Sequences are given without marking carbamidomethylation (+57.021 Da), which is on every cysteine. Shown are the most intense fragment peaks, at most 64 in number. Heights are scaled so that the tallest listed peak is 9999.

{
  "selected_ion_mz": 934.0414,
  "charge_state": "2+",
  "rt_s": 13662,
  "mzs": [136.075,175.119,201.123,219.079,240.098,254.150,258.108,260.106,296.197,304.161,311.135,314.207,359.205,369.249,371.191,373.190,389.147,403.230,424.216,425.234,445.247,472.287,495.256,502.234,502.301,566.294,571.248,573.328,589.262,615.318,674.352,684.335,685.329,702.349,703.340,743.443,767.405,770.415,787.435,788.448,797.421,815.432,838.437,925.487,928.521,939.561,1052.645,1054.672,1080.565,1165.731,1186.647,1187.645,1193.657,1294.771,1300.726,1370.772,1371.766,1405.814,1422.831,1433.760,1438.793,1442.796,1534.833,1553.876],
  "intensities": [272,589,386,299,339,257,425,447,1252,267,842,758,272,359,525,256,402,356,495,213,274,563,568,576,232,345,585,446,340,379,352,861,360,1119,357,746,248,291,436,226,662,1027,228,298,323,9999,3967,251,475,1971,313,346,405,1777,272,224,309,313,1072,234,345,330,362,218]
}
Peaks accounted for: [(175.119, "y(1)"), (201.123, "b(2)"), (240.098, "QE-H2O internal"), (254.150, "PVG internal"), (258.108, "QE internal"), (260.106, "MQ internal"), (296.197, "b(3)-H2O"), (304.161, "y(2)"), (314.207, "b(3)"), (371.191, "QEI internal"), (373.190, "LMQ internal"), (389.147, "MQE internal"), (403.230, "y(3)"), (445.247, "b(4)"), (502.234, "LMQE internal"), (502.301, "y(4)"), (674.352, "a(6)"), (684.335, "b(6)-H2O"), (702.349, "b(6)"), (743.443, "y(7)"), (787.435, "a(7)"), (797.421, "b(7)-H2O"), (815.432, "b(7)"), (928.521, "b(8)"), (939.561, "y(9)"), (1052.645, "y(10)"), (1165.731, "y(11)"), (1294.771, "y(12)"), (1405.814, "y(13)-NH3"), (1422.831, "y(13)"), (1553.876, "y(14)")]
Shortlist:
- LSLMQEILPVGLAVVER	confident
Molecular formula: C84H147N21O24S
Calculated mass: 1866.0649 Da
Mass error: +1.8 ppm
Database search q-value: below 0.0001
Precursor neutral mass: 1866.068 Da
Order taken from the database: L1-S2, P9-V10, G11-A13

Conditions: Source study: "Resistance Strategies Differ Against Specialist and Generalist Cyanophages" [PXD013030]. Experimental condition: organism: Synechococcus; treatment: cyanophage infection. The peptides come from proteins digested with trypsin. MS/MS on Q Exactive, fragmentation by HCD.